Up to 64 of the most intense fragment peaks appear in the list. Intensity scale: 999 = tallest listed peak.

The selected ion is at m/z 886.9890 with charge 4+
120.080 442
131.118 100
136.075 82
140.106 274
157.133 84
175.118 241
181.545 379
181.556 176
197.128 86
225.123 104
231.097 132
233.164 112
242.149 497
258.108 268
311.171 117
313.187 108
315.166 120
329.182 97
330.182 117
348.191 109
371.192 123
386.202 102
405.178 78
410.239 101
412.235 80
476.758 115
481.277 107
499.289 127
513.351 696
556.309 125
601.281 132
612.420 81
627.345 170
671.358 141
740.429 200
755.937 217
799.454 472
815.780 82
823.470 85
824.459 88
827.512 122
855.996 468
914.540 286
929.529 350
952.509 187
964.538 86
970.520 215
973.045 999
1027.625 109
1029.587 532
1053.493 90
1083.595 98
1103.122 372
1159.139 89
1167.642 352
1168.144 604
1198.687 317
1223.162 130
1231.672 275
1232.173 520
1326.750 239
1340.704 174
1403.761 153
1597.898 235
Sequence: LQSVQALTEIQEFISFISK(+56.03)QGNLSSQVPLKR
How sure: 0.90
PTMs: propionylation on K19; Elemental formula: C159H262N42O49; Calculated mass: 3543.9301 Da; Precursor mass error: -0.9 ppm; Explained intensity: 83%; Cleavages seen: 23 of 30; Residues the ladder does not order: L1-Q2, V4-Q5, T8-E9, G21-N22, S25-Q26, P28-K30
Peak labels: y17 2+ = 973.045, y4 = 513.351, y20 2+ iso1 = 1168.144, y18 2+ = 1029.587, y21 2+ iso1 = 1232.173, b2 = 242.149, y14 2+ = 799.454, y15 2+ = 855.996, F immonium = 120.080, y19 2+ = 1103.122, y20 2+ = 1167.642, y16 2+ = 929.529, y11 = 1198.687, y8 = 914.540, y21 2+ = 1231.672, QE internal = 258.108, y1 = 175.118, y12 = 1326.750, y14 = 1597.898, y13 2+ = 755.937, b9 = 970.520, b7 = 740.429, b9-H2O = 952.509, b12 = 1340.704, b6 = 627.345, TE internal = 231.097, y21-NH3 2+ = 1223.162, b5 = 556.309, EIQ internal = 371.192, y7 = 827.512, QSV internal = 315.166, b3-H2O = 311.171, FIS-H2O internal = 330.182, y9 = 1027.625, FIS internal = 348.191, K(+56.03)Q internal = 313.187, b2-NH3 = 225.123, SVQA internal = 386.202, b4-H2O = 410.239, b10 = 1083.595, b3 = 329.182, y20-NH3 2+ = 1159.139, y17-NH3 2+ = 964.538, VP internal = 197.128, b8-H2O = 823.470, y5 = 612.420, QEF internal = 405.178

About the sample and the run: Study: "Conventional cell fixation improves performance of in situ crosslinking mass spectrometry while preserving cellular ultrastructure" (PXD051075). Species listed for the study: Escherichia coli and Homo sapiens. Conditions of this sample: strain: A549; material: cells; treatment: 4% formaldehyde fixation; dose: 1 mM labeling reagent; time: 30 min labeling; medium: Ham's F-12K with 10% FBS. The peptides result from digestion with trypsin. MS instrument: Orbitrap Eclipse | fragmentation: HCD.